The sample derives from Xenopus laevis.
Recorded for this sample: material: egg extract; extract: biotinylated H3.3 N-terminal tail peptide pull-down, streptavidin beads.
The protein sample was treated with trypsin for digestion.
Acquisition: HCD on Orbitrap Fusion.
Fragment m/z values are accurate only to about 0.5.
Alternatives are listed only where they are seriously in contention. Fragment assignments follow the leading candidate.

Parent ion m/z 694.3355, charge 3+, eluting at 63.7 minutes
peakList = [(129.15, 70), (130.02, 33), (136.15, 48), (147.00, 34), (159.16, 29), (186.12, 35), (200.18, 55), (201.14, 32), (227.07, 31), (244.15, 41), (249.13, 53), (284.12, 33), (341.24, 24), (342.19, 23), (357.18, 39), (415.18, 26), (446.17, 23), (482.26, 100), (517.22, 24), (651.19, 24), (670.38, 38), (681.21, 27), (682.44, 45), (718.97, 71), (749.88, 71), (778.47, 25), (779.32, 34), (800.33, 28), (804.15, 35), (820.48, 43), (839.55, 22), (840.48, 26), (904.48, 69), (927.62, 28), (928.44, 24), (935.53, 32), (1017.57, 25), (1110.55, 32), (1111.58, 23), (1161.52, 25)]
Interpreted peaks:
- y1, 147.00
- y2, 284.12
- y4, 482.26
- y6, 682.44
- y7^2, 415.18
- y14^2, 749.88
- y15^2, 778.47
- b2, 186.12
- b10^2, 446.17
- b16^2, 800.33
- y1-18, 129.15
- immonium W, 159.16
Ranked matches:
1) GQGPWGPPGGEMTFSIPTHK (prob. 0.90)
Molecular formula: C94H137N25O27S; Precursor error: +0.5 ppm; Backbone bonds with an ion: 9 of 19; Neutral mass: 2079.985 Da